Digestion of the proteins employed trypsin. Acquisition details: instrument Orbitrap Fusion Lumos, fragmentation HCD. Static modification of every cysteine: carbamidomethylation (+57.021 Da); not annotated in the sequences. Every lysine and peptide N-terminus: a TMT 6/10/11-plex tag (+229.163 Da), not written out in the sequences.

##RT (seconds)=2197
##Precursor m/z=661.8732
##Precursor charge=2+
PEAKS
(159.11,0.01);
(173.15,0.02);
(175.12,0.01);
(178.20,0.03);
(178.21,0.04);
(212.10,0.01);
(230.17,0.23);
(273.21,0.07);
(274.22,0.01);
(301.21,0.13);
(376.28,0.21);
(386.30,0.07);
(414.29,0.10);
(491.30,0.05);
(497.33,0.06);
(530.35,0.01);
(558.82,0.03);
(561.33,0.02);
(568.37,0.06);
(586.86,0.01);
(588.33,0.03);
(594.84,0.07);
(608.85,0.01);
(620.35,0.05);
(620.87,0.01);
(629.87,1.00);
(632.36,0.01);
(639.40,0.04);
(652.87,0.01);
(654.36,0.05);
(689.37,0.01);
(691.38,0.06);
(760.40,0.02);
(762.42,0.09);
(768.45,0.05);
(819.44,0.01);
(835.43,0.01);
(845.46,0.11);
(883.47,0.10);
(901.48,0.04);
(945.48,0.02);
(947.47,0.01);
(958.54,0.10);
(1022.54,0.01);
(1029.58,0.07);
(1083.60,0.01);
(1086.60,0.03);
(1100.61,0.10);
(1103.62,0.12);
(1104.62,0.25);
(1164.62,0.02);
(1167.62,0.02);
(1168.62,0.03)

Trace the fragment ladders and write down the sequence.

The neutral mass is 1321.732 Da for the 2+ precursor at m/z 661.8732.

y fragments, read from the C-terminus, starting with one water and one proton (19.018):
y1 376.28: +357.26 = K(+229.16)
y2 491.30: +115.02 = D
y3 620.35: +129.05 = E
y4 691.38: +71.03 = A
y5 762.42: +71.04 = A
y7 1022.54: +260.12 = a gap that could be L/I + M(+15.99), or P + Y
Difference between MH+ and the last y ion: 300.20 = A with the terminal +229.16

We read the b series from the N-terminus, starting from a proton (1.007):
b1 301.21: +300.20 = A with the terminal +229.16
b2 414.29: +113.08 = L/I
b3 561.33: +147.04 = M(+15.99)
b4 632.36: +71.03 = A
b? 947.47: +315.11 = a gap that could be E + W
Mass difference, last b ion to MH+ minus H2O: 357.26 = K(+229.16)

Matched peptide: ALM(ox)AAEDK. Calculated mass: 1321.732 Da. The steps do not tell L from I, so the letters chosen there are not shown by the ladders.

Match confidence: secure, 99%
Ions assigned: 230.17 = whole tag, 273.21 = a1, 301.21 = b1, 376.28 = y1, 386.30 = a2, 414.29 = b2, 491.30 = y2, 497.33 = b3-CH4SO, 561.33 = b3, 568.37 = b4-CH4SO, 620.35 = y3, 629.87 = p-CH4SO^2, 632.36 = b4, 639.40 = b5-CH4SO, 652.87 = p-H2O^2, 691.38 = y4, 762.42 = y5, 768.45 = b6-CH4SO, 845.46 = y6-CH4SO, 883.47 = b7-CH4SO, 947.47 = b7, 958.54 = y7-CH4SO, 1022.54 = y7